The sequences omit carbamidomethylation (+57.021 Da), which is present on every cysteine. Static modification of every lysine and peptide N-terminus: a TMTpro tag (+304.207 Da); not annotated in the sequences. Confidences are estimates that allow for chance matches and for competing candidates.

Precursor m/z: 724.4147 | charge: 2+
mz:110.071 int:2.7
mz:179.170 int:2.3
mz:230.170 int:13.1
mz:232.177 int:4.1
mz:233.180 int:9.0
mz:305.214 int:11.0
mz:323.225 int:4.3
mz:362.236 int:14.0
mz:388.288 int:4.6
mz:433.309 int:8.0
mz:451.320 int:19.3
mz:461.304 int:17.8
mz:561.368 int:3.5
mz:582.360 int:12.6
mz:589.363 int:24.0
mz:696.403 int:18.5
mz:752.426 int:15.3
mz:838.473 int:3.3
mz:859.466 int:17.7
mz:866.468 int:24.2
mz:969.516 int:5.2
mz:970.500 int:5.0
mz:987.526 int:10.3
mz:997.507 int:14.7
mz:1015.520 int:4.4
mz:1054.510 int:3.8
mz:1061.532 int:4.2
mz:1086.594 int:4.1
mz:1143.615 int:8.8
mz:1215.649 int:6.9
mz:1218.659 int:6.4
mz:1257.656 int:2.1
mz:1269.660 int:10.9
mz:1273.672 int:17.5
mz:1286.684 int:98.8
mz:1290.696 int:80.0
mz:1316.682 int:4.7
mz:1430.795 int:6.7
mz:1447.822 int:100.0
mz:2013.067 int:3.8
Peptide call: GVQYNMK, near certain, 99%
Mods: only the fixed ones | Molecular formula: C52[13C]14H108N12[15N]4O17S | Precursor mass error: -0.1 ppm | Bond coverage: 6 of 6 | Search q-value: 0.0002 | Protein match: Rab-like protein 6 (Rabl6, A6JT87) | Measured neutral mass: 1446.815 Da | Stretches of unproven order: none
Fragment ions: 305.214 tag ion | 362.236 b1 | 433.309 a2 | 451.320 y1 | 461.304 b2 | 561.368 a3 | 582.360 y2 | 589.363 b3 | 696.403 y3 | 752.426 b4 | 838.473 a5 | 859.466 y4 | 866.468 b5 | 969.516 a6 | 970.500 y5-NH3 | 987.526 y5 | 997.507 b6 | 1086.594 y6 | 1447.822 precursor

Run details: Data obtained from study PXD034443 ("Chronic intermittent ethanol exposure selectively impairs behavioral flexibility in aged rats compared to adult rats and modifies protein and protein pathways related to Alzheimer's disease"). Organism(s): Rattus norvegicus. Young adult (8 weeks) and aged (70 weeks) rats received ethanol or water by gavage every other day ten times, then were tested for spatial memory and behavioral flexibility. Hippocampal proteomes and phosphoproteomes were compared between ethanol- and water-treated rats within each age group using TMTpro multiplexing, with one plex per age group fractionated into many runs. Conditions of this sample: material: hippocampus; time: aged (70 weeks old at start); tmt mix: ethanol gavage and water gavage rats; fraction: 10. Digest: trypsin. Data acquired on Q Exactive HF.